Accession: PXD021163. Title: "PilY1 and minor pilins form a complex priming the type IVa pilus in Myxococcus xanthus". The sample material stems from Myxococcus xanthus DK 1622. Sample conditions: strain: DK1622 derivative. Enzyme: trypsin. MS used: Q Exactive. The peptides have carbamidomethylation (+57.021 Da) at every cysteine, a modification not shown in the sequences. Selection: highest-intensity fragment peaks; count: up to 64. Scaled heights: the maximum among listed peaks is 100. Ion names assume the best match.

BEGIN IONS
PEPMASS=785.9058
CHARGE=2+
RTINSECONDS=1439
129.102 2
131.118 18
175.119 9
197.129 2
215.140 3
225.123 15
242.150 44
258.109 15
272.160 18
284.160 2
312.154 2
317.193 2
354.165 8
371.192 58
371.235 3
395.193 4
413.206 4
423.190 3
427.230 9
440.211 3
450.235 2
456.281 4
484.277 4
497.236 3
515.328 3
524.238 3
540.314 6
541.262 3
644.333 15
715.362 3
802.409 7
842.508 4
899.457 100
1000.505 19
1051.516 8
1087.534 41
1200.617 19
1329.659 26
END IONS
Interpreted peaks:
- y9, 899.457
- b3, 371.192
- b2, 242.150
- y11, 1087.534
- y13, 1329.659
- y10, 1000.505
- y12, 1200.617
- internal QE, 258.109
- y6, 644.333
- b2-17, 225.123
- y1, 175.119
- b3-17, 354.165
- y8, 802.409
- a4, 456.281
- b4, 484.277
- y7, 715.362
- y9^2+, 450.235
- y3, 317.193
Match: IQELSTPSAPTEAAR
Probability: 99%
Could also be: nothing close
From protein: Thiol:disulfide interchange protein DsbE (dsbE, Q1D7C2) | Position in protein: 168-182 | Residues the ladder does not order: I1-Q2, P10-E12